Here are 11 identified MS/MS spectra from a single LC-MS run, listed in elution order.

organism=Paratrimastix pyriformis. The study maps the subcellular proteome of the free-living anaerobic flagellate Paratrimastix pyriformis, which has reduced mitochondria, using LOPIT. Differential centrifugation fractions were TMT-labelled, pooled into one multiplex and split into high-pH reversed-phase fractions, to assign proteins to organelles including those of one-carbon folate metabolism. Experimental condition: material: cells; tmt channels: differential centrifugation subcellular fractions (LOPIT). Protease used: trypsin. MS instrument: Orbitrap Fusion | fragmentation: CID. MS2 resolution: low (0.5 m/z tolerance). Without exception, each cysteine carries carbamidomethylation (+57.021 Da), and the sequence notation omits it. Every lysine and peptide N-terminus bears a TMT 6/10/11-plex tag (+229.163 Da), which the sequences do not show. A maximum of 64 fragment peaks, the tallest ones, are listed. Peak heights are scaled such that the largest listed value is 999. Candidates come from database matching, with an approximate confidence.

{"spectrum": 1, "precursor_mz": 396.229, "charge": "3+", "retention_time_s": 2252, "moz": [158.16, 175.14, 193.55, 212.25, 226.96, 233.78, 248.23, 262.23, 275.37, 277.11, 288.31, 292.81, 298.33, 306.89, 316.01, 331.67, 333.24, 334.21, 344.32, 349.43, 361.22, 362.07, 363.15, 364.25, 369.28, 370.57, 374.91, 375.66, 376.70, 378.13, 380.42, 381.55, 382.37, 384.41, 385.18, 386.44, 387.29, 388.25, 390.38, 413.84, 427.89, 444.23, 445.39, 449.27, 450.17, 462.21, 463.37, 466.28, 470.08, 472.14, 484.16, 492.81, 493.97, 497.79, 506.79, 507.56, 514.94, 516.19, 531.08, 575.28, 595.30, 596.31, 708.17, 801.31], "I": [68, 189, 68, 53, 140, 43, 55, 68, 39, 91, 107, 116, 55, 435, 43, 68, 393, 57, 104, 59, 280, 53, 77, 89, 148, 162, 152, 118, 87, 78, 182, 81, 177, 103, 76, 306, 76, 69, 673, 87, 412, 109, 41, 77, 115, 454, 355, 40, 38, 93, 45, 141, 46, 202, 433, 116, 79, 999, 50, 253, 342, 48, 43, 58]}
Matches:
1. RPELEASR | 99%
Ions assigned: 175.14 = y1, 262.23 = y2, 288.31 = y5^2, 306.89 = b3^2, 333.24 = y3, 363.15 = b4^2, 386.44 = b1, 387.29 = b1 13C, 390.38 = p-H2O^3, 427.89 = b5^2, 444.23 = y4-H2O, 445.39 = y4-H2O 13C, 462.21 = y4, 466.28 = b2-NH3, 497.79 = b7-H2O^2, 506.79 = b7^2, 575.28 = y5

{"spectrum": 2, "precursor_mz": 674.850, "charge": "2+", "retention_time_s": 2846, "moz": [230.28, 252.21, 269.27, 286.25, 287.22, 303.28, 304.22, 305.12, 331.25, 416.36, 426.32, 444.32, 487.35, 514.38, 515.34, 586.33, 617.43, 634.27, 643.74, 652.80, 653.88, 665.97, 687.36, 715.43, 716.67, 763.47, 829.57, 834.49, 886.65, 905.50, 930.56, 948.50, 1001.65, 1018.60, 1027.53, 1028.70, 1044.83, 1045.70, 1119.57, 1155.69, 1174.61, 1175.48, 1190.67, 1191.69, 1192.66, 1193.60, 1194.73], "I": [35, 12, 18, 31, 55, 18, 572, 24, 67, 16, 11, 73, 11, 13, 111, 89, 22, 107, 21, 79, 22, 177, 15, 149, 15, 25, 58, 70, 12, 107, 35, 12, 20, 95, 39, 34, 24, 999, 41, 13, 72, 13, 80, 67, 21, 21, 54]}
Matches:
1. TLAAENTDER | 99%
Ions assigned: 286.25 = y2-H2O, 287.22 = y2-NH3, 303.28 = a1, 304.22 = y2, 331.25 = b1, 416.36 = a2, 426.32 = b2-H2O, 444.32 = b2, 487.35 = a3, 515.34 = b3, 586.33 = b4, 617.43 = y5-NH3, 634.27 = y5, 665.97 = p-H2O^2, 715.43 = b5, 763.47 = y6, 829.57 = b6, 834.49 = y7, 905.50 = y8, 930.56 = b7, 1018.60 = y9, 1027.53 = b8-H2O, 1045.70 = b8, 1174.61 = b9, 1175.48 = b9 13C

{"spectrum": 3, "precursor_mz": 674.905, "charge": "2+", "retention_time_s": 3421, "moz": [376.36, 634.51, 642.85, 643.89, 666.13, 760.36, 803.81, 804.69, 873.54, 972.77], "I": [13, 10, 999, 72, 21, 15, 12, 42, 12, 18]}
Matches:
1. M[+15.9949]VLQQQK | 90%
Ions assigned: 376.36 = y1, 666.13 = p-H2O^2

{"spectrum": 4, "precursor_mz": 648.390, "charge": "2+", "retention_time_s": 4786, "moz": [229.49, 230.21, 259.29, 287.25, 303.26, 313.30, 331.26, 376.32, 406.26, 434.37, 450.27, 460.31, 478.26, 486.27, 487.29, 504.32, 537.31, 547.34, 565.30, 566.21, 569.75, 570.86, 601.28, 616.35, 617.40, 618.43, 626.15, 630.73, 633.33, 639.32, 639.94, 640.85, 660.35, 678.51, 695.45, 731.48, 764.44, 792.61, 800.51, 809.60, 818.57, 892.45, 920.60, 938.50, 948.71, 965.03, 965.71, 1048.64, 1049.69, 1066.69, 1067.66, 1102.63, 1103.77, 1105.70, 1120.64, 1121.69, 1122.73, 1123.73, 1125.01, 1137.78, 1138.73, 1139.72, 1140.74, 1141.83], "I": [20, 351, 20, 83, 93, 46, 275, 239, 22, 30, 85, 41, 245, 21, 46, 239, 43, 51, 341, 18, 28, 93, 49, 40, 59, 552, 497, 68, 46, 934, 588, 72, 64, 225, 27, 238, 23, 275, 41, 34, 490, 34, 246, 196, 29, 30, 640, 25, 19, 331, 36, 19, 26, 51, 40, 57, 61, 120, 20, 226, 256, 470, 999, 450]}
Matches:
1. TFSLNQK | 99%
Ions assigned: 303.26 = a1, 331.26 = b1, 376.32 = y1, 450.27 = a2, 460.31 = b2-H2O, 478.26 = b2, 486.27 = y2-H2O, 487.29 = y2-NH3, 504.32 = y2, 537.31 = a3, 547.34 = b3-H2O, 565.30 = b3, 566.21 = b3 13C, 618.43 = y3, 639.32 = p-H2O^2, 660.35 = b4-H2O, 678.51 = b4, 731.48 = y4, 764.44 = a5, 792.61 = b5, 800.51 = y5-H2O, 818.57 = y5, 920.60 = b6, 948.71 = y6-NH3, 965.71 = y6

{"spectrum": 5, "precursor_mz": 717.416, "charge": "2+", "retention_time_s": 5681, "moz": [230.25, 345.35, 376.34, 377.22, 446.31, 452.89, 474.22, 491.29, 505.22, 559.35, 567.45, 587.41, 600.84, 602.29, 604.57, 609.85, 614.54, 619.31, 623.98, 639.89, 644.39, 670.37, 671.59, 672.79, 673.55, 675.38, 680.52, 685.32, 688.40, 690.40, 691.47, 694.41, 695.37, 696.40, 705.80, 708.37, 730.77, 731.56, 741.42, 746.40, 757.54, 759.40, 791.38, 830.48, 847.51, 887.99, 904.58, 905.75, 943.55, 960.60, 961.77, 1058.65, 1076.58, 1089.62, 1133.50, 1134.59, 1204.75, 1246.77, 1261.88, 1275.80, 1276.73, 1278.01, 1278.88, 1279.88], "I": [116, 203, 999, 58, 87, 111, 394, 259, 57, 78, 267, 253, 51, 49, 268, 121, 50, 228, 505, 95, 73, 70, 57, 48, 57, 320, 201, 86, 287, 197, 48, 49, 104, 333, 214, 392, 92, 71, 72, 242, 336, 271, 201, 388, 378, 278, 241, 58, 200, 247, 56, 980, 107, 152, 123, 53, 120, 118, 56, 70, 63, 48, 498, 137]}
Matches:
1. DELTAAIDK | 99%
Ions assigned: 345.35 = b1, 376.34 = y1, 377.22 = y1 13C, 446.31 = a2, 474.22 = b2, 491.29 = y2, 559.35 = a3, 587.41 = b3 or y3-NH3, 604.57 = y3, 670.37 = b4-H2O, 675.38 = y4, 688.40 = b4, 708.37 = p-H2O^2, 741.42 = b5-H2O, 746.40 = y5, 759.40 = b5, 830.48 = b6, 847.51 = y6, 943.55 = b7, 960.60 = y7, 961.77 = y7 13C, 1058.65 = b8, 1089.62 = y8

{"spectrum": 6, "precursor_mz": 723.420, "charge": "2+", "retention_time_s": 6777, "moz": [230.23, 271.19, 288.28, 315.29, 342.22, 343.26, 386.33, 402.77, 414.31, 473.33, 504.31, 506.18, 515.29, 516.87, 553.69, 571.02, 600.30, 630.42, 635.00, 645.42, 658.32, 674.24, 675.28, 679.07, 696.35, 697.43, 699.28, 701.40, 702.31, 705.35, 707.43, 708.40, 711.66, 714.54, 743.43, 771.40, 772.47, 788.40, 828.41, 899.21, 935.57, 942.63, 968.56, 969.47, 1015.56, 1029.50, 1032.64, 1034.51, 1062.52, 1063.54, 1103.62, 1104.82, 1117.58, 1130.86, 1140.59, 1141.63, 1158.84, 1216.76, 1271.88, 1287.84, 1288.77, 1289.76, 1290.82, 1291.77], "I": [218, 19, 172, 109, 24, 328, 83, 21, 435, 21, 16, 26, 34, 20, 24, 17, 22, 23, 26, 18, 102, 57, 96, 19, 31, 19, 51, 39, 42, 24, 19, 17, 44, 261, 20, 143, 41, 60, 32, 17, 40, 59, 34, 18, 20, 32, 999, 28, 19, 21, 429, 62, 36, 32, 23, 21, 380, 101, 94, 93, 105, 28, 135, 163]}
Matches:
1. LAPFLGNSEIR | 99%
Ions assigned: 288.28 = y2, 315.29 = a1, 343.26 = b1, 386.33 = a2, 414.31 = b2, 504.31 = y4, 600.30 = y5-H2O, 630.42 = a4, 658.32 = b4 or y6-NH3, 675.28 = y6, 714.54 = p-H2O^2, 771.40 = b5 or y7-NH3, 788.40 = y7, 828.41 = b6, 935.57 = y8, 942.63 = b7, 1029.50 = b8, 1032.64 = y9, 1103.62 = y10, 1104.82 = y10 13C, 1140.59 = b9-H2O, 1158.84 = b9, 1271.88 = b10

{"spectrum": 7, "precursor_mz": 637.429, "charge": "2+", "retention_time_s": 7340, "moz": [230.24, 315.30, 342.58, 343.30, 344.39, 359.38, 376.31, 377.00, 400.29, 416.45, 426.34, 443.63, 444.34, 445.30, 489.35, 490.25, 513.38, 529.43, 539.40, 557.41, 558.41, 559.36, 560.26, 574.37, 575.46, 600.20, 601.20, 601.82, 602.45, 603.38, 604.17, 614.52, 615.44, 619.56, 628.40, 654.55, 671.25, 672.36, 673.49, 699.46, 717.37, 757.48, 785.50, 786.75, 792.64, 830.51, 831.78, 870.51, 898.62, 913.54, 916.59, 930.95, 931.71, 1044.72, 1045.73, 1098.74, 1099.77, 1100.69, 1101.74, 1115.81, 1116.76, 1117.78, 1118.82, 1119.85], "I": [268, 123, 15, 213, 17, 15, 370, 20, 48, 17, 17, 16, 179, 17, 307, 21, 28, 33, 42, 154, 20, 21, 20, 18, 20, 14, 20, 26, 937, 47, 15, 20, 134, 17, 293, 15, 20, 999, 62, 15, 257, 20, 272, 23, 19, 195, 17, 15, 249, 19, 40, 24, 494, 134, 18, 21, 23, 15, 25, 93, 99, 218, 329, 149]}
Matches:
1. LTLDIIK | 99%
Ions assigned: 315.30 = a1, 343.30 = b1, 376.31 = y1, 444.34 = b2, 445.30 = b2 13C, 489.35 = y2, 490.25 = y2 13C, 529.43 = a3, 539.40 = b3-H2O, 557.41 = b3, 558.41 = b3 13C, 602.45 = y3, 603.38 = y3 13C, 628.40 = p-H2O^2, 672.36 = b4, 673.49 = b4 13C, 717.37 = y4, 757.48 = a5, 785.50 = b5, 830.51 = y5, 898.62 = b6, 931.71 = y6

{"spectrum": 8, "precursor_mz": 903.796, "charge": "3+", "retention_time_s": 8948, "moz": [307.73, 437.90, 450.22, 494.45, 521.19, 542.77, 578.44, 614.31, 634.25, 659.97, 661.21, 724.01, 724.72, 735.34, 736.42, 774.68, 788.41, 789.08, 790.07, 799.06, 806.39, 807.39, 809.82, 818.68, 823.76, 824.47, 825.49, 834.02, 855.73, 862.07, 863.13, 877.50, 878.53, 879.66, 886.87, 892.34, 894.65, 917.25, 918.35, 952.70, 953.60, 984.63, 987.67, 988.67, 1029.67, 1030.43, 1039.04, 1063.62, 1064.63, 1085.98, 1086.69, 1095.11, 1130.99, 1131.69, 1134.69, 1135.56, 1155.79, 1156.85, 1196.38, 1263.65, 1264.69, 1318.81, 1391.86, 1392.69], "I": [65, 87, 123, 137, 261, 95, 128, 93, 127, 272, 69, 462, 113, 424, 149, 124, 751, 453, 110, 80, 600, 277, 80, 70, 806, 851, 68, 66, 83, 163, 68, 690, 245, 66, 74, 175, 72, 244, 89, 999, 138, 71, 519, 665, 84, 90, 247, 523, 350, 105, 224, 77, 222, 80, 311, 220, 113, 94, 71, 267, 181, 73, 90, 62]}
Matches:
1. RLDEMLPAYQEAWAATIAMSGR | 99%
Ions assigned: 307.73 = b3^2, 437.90 = b5^2, 450.22 = y4, 494.45 = b6^2, 521.19 = y5, 542.77 = b7^2, 578.44 = b8^2, 614.31 = b3, 634.25 = y6, 659.97 = b9^2, 724.01 = b10^2, 735.34 = y7, 736.42 = y7 13C, 788.41 = b11^2, 806.39 = y8, 807.39 = y8 13C, 823.76 = b12^2, 862.07 = y16^2, 877.50 = y9, 878.53 = y9 13C, 917.25 = b13^2, 952.70 = b14^2, 987.67 = b6, 1029.67 = b16-H2O^2, 1063.62 = y10, 1064.63 = y10 13C, 1095.11 = b17^2, 1130.99 = b18^2, 1134.69 = y11, 1135.56 = y11 13C, 1155.79 = b8, 1156.85 = b8 13C, 1196.38 = b19^2, 1263.65 = y12, 1264.69 = y12 13C, 1318.81 = b9, 1391.86 = y13, 1392.69 = y13 13C

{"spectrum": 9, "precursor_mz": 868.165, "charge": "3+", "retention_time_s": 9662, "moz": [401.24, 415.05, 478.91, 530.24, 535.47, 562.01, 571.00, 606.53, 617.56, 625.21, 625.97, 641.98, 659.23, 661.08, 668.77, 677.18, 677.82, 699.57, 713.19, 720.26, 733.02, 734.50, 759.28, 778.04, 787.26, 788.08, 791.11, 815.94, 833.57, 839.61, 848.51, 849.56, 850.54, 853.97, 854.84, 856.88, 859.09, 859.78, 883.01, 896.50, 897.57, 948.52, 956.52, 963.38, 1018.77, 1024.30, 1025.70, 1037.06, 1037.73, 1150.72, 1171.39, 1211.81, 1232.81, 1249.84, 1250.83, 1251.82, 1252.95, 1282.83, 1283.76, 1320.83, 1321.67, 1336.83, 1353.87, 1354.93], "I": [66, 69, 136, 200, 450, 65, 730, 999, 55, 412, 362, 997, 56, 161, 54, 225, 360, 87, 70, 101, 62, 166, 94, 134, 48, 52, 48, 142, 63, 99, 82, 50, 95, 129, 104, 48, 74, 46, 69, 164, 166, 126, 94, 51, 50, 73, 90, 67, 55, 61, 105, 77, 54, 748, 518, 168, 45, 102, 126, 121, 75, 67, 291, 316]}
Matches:
1. LAEGVEQLAAAAPQQGPLVELLR | 90%
Ions assigned: 401.24 = y3, 478.91 = b7^2, 530.24 = y4, 535.47 = b8^2, 571.00 = b9^2, 606.53 = b10^2, 625.21 = y11^2, 641.98 = b11^2, 661.08 = y12^2, 677.82 = b12^2, 699.57 = b5, 839.61 = y7, 853.97 = b15^2, 896.50 = y8, 956.52 = b7, 1037.06 = b19^2, 1211.81 = b10, 1232.81 = y11-NH3, 1249.84 = y11, 1250.83 = y11 13C, 1282.83 = b11, 1320.83 = y12, 1321.67 = y12 13C, 1336.83 = b12-NH3, 1353.87 = b12

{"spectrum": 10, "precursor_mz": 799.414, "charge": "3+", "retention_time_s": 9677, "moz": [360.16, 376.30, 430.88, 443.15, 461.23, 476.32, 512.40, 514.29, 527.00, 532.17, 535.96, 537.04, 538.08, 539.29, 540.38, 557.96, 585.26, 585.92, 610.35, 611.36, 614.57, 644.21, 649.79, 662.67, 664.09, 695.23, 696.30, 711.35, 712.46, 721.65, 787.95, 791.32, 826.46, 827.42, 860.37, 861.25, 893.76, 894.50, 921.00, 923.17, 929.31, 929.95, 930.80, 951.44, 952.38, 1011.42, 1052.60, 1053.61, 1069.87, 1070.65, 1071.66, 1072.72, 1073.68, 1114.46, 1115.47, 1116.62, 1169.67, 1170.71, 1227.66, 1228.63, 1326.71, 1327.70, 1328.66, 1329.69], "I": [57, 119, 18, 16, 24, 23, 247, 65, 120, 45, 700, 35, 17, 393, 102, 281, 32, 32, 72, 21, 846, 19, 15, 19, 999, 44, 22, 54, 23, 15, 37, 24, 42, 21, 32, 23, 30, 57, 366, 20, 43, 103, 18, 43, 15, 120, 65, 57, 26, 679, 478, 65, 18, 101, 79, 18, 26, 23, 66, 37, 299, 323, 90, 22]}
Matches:
1. DIADFCYLVPFDTAYK | 99%
Ions assigned: 376.30 = y1, 512.40 = b3-NH3, 527.00 = y7-H2O^2, 535.96 = y7^2, 539.29 = y2, 540.38 = y2 13C, 557.96 = b7^2, 585.26 = y8^2, 610.35 = y3, 611.36 = y3 13C, 614.57 = b8^2, 664.09 = b9^2, 711.35 = y4, 791.32 = b5, 826.46 = y5, 827.42 = y5 13C, 929.95 = b14^2, 951.44 = b6, 952.38 = b6 13C, 1011.42 = b15^2, 1052.60 = y7-H2O, 1070.65 = y7, 1071.66 = y7 13C, 1114.46 = b7, 1115.47 = b7 13C, 1169.67 = y8, 1170.71 = y8 13C, 1227.66 = b8, 1228.63 = b8 13C, 1326.71 = b9

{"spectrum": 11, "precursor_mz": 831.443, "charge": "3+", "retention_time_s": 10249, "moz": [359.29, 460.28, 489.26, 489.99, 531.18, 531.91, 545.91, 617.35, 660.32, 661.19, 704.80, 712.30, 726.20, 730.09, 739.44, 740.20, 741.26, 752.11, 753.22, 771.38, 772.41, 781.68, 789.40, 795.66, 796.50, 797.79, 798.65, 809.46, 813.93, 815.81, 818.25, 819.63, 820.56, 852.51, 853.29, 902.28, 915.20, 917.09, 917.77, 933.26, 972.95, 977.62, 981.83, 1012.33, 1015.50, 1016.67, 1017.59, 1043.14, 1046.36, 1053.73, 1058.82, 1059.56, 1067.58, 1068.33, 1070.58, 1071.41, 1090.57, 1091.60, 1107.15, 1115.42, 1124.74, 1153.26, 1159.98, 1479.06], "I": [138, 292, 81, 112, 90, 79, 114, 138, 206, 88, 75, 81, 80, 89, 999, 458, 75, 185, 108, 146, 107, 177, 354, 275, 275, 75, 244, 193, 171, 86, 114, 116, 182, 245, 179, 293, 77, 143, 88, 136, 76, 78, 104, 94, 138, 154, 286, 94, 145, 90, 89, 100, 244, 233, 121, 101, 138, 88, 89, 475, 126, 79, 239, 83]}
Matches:
1. MDLYGPALCQVLLEEATLAR | 99%
Ions assigned: 359.29 = y3, 460.28 = y4, 531.18 = y5, 660.32 = y6, 661.19 = y6 13C, 739.44 = b11^2, 771.38 = y7-H2O, 789.40 = y7, 809.46 = b5, 852.51 = b13^2, 902.28 = y8, 917.09 = b14^2, 977.62 = b7, 981.83 = b15^2, 1015.50 = y9, 1067.58 = b17^2, 1090.57 = b8, 1091.60 = b8 13C, 1115.42 = b18-H2O^2, 1159.98 = b19^2